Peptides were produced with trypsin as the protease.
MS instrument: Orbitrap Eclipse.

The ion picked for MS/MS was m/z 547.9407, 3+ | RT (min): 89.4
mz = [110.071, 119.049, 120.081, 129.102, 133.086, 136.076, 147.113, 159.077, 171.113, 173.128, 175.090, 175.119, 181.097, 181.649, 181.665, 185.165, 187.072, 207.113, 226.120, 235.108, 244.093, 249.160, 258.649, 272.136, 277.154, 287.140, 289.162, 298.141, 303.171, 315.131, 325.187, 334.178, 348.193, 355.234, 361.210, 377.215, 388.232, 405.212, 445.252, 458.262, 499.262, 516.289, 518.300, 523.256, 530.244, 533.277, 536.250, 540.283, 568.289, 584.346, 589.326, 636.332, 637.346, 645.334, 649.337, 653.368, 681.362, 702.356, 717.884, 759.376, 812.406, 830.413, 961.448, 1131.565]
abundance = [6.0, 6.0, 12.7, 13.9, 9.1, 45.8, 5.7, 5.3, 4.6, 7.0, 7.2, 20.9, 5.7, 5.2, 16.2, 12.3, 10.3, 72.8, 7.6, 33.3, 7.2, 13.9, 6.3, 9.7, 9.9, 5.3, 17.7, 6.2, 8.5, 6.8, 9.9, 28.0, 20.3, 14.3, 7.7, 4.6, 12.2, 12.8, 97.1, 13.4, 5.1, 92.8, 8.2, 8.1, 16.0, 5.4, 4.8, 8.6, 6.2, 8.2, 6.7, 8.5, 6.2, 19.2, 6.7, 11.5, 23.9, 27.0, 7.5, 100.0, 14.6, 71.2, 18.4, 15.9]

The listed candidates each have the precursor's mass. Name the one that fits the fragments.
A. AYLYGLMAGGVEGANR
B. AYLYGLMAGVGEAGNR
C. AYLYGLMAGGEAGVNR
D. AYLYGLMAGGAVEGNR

C, i.e. AYLYGLMAGGEAGVNR. Series b and y, matched ions: 12 for A, 11 for B, 16 for C and 12 for D.

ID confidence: firm, 99%
Assignments: 136.076 Y immonium, 159.077 internal-GE-CO, 171.113 internal-GL, 175.119 y1, 187.072 internal-GE, 207.113 a2, 235.108 b2, 244.093 internal-GGE, 249.160 internal-YL-CO, 258.649 y5^2, 272.136 y2-NH3, 277.154 internal-YL, 289.162 y2, 315.131 internal-AGGE, 334.178 internal-LYG, 348.193 b3, 388.232 y3, 445.252 y4, 499.262 y5-NH3, 516.289 y5, 645.334 y6, 653.368 a6, 681.362 b6, 702.356 y7, 759.376 y8, 812.406 b7, 830.413 y9, 961.448 y10, 1131.565 y12